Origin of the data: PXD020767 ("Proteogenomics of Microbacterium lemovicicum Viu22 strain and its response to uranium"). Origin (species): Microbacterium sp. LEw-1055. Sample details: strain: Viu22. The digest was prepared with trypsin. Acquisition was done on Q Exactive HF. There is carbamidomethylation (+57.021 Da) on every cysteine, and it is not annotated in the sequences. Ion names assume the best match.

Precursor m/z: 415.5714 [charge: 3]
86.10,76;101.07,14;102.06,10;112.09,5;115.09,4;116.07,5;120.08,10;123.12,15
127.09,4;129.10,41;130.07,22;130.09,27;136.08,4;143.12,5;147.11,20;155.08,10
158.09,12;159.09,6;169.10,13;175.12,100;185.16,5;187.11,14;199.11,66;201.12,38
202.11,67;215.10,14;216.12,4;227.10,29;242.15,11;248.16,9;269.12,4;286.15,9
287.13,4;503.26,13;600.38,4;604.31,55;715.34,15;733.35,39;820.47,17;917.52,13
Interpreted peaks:
| m/z | ion |
|---|---|
| 147.11 | y1 +K |
| 248.16 | y2 +T |
| 600.38 | y5 +RPV |
| 820.47 | y7 +GY |
| 917.52 | y8 +P |
| 215.10 | b2 +VD |
| 129.10 | y1-H2O |
| 130.09 | y1-NH3 |
| 116.07 | y2-NH3^2+ |
| 187.11 | a2 |
| 86.10 | imm(L/I) |
| 112.09 | imm(R-NH3) |
| 136.08 | imm(Y) |
Proposed peptides:
* VDLPGYRPVTK (prob. 0.99)
PTMs: none | Formula: C57H93N15O16 | Mass error: -0.1 ppm | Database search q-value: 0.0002